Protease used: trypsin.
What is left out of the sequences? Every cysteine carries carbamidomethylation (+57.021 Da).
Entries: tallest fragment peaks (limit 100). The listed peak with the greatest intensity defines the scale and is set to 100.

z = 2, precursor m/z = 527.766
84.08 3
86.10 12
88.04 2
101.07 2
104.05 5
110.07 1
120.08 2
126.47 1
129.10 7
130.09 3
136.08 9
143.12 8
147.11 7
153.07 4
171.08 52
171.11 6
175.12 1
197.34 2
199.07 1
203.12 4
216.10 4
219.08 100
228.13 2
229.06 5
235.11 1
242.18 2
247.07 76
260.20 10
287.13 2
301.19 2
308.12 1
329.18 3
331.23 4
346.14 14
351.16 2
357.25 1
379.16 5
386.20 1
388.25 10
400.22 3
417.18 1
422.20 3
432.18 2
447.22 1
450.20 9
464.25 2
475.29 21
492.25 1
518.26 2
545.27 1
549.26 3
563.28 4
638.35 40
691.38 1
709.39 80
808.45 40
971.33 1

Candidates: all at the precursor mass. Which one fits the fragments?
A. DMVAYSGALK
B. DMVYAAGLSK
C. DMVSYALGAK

A. Match counts for b and y ions: 11 for A, 6 for B and 6 for C.

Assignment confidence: near certain
Labelled peaks: 84.08 -> imm K-NH3, 86.10 -> imm L/I, 88.04 -> a1, 104.05 -> imm M, 129.10 -> y1-H2O, 130.09 -> y1-NH3, 136.08 -> imm Y, 143.12 -> int VA-CO, 147.11 -> y1, 171.11 -> int VA, 216.10 -> int SGA, 219.08 -> a2, 229.06 -> b2-H2O, 235.11 -> int AY, 242.18 -> y2-H2O, 247.07 -> b2, 260.20 -> y2, 308.12 -> int YSG, 329.18 -> int SGAL, 331.23 -> y3, 346.14 -> b3, 379.16 -> int AYSG, 388.25 -> y4, 417.18 -> b4, 475.29 -> y5, 638.35 -> y6, 691.38 -> y7-H2O, 709.39 -> y7, 808.45 -> y8